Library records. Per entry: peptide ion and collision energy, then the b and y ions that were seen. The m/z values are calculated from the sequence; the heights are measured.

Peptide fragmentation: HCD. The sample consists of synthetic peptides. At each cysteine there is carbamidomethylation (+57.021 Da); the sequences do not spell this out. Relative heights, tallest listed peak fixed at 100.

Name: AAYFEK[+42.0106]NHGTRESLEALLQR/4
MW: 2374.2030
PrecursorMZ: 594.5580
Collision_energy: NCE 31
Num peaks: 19
143.081 13 b(2)
175.119 10 y(1)
303.178 2 y(2)
416.262 14 y(3)
529.346 4 y(4)
598.659 17 y(15)^3+
600.383 15 y(5)
641.673 31 y(16)^3+
658.370 3 y(11)^2+
686.881 26 y(12)^2+
690.696 100 y(17)^3+
745.050 69 y(18)^3+
755.410 29 y(13)^2+
768.729 20 y(19)^3+
812.432 29 y(14)^2+
888.421 5 b(15)^2+
897.484 25 y(15)^2+
962.006 16 y(16)^2+
1035.540 13 y(17)^2+

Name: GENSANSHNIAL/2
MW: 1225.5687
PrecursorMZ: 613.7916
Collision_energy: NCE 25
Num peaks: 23
132.102 32 y(1)
187.071 35 b(2)
203.139 95 y(2)
301.114 16 b(3)
316.223 2 y(3)
388.146 15 b(4)
456.184 12 b(9)^2+
459.183 9 b(5)
512.726 68 b(10)^2+
520.760 20 y(10)^2+
548.244 84 b(11)^2+
567.325 5 y(5)
573.226 4 b(6)
654.357 13 y(6)
660.258 1 b(7)
768.400 33 y(7)
797.317 4 b(8)
839.437 29 y(8)
911.360 30 b(9)
926.469 29 y(9)
1024.444 100 b(10)
1040.512 25 y(10)
1095.481 30 b(11)

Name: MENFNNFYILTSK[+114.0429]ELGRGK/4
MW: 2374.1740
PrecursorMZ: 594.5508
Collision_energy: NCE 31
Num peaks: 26
147.113 3 y(1)
204.134 3 y(2)
261.090 8 b(2)
360.235 2 y(3)
375.133 9 b(3)
417.257 11 y(4)
451.264 3 y(7)^2+
494.780 13 y(8)^2+
522.202 7 b(4)
530.341 10 y(5)
545.304 55 y(9)^2+
601.846 100 y(10)^2+
636.245 7 b(5)
658.388 100 y(11)^2+
659.383 31 y(6)
739.920 90 y(12)^2+
750.288 29 b(6)
813.454 12 y(13)^2+
870.476 3 y(14)^2+
897.356 14 b(7)
901.521 4 y(7)
927.497 6 y(15)^2+
988.553 11 y(8)
1060.419 3 b(8)
1089.601 11 y(9)
1202.685 6 y(10)

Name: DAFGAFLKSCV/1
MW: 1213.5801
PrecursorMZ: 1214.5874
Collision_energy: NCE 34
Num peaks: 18
187.071 3 b(2)
278.117 12 y(2)
334.140 14 b(3)
365.149 12 y(3)
391.161 40 b(4)
462.198 100 b(5)
493.244 78 y(4)
606.328 36 y(5)
609.267 56 b(6)
722.351 19 b(7)
753.396 17 y(6)
824.433 3 y(7)
850.446 4 b(8)
881.455 6 y(8)
937.478 31 b(9)
1028.523 4 y(9)
1097.508 7 b(10)
1099.560 4 y(10)

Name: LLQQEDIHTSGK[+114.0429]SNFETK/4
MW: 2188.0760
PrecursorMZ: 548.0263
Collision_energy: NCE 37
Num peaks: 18
147.113 49 y(1)
227.175 35 b(2)
248.160 100 y(2)
355.234 8 b(3)
377.203 21 y(3)
484.246 6 y(7)^2+
488.248 8 y(12)^3+
524.271 45 y(4)
638.314 37 y(5)
675.326 16 y(11)^2+
725.346 72 y(6)
727.362 8 b(6)
731.868 11 y(12)^2+
853.903 11 y(14)^2+
967.484 10 y(7)
1024.506 13 y(8)
1111.538 22 y(9)
1212.585 17 y(10)

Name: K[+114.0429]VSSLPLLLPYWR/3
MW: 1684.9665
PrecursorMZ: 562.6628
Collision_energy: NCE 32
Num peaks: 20
175.119 4 y(1)
311.161 19 y(4)^2+
342.214 1 b(2)
361.198 3 y(2)
363.711 11 b(6)^2+
367.703 3 y(5)^2+
420.253 2 b(7)^2+
476.795 2 b(8)^2+
516.278 2 b(4)
524.262 6 y(3)
621.314 100 y(4)
629.362 34 b(5)
726.414 3 b(6)
734.398 23 y(5)
839.499 36 b(7)
847.482 17 y(6)
952.583 17 b(8)
960.567 4 y(7)
1057.619 1 y(8)
1065.667 2 b(9)

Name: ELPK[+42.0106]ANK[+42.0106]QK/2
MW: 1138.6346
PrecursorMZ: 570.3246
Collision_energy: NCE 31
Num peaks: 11
147.113 4 y(1)
243.134 3 b(2)
275.171 1 y(2)
400.735 2 y(6)^2+
445.277 2 y(3)
449.261 100 y(7)^2+
505.803 2 y(8)^2+
559.320 5 y(4)
630.357 16 y(5)
800.462 8 y(6)
897.515 29 y(7)

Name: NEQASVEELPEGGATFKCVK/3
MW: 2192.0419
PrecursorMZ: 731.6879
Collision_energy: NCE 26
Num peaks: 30
147.113 4 y(1)
244.093 27 b(2)
246.181 1 y(2)
372.151 34 b(3)
406.212 5 y(3)
443.188 15 b(4)
455.744 1 y(8)^2+
484.255 6 y(9)^2+
530.221 1 b(5)
534.307 2 y(4)
597.303 78 y(11)^2+
653.845 20 y(12)^2+
718.366 20 y(13)^2+
758.332 1 b(7)
782.423 4 y(6)
782.887 69 y(14)^2+
832.422 41 y(15)^2+
875.938 90 y(16)^2+
887.374 4 b(8)
910.482 2 y(8)
911.456 100 y(17)^2+
967.503 29 y(9)
975.485 63 y(18)^2+
1000.458 1 b(9)
1040.007 4 y(19)^2+
1096.546 5 y(10)
1193.598 73 y(11)
1306.682 6 y(12)
1435.725 2 y(13)
1564.768 2 y(14)

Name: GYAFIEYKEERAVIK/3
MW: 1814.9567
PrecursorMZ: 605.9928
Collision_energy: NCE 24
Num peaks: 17
147.113 5 y(1)
221.092 34 b(2)
260.197 2 y(2)
292.129 22 b(3)
358.227 6 y(6)^2+
422.748 1 y(7)^2+
439.198 4 b(4)
486.795 1 y(8)^2+
552.282 2 b(5)
568.327 7 y(9)^2+
632.848 19 y(10)^2+
689.390 34 y(11)^2+
762.925 56 y(12)^2+
778.891 3 b(13)^2+
798.443 100 y(13)^2+
835.433 5 b(14)^2+
1101.525 1 b(9)

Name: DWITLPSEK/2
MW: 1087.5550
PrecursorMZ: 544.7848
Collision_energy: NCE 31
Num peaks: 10
147.113 3 y(1)
276.155 5 y(2)
302.114 95 b(2)
363.187 6 y(3)
415.198 5 b(3)
460.240 100 y(4)
516.245 4 b(4)
573.324 21 y(5)
674.372 80 y(6)
787.456 77 y(7)

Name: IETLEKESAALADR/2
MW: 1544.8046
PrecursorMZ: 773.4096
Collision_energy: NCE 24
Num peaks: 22
175.119 24 y(1)
243.134 17 b(2)
344.182 25 b(3)
361.183 3 y(3)
457.266 5 b(4)
474.267 6 y(4)
545.304 16 y(5)
586.308 18 b(5)
601.822 7 y(11)^2+
616.341 11 y(6)
652.346 100 y(12)^2+
703.373 36 y(7)
716.868 21 y(13)^2+
832.416 56 y(8)
843.446 15 b(7)
960.511 50 y(9)
1072.552 6 b(10)
1089.553 28 y(10)
1185.636 4 b(11)
1202.638 4 y(11)
1303.685 12 y(12)
1371.700 6 b(13)

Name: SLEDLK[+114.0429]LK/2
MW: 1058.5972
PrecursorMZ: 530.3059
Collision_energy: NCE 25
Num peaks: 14
147.113 8 y(1)
201.123 50 b(2)
260.197 7 y(2)
330.166 6 b(3)
430.248 7 y(6)^2+
445.193 5 b(4)
486.790 7 y(7)^2+
502.335 18 y(3)
558.277 3 b(5)
615.419 17 y(4)
730.446 32 y(5)
800.415 4 b(6)
859.488 100 y(6)
913.499 6 b(7)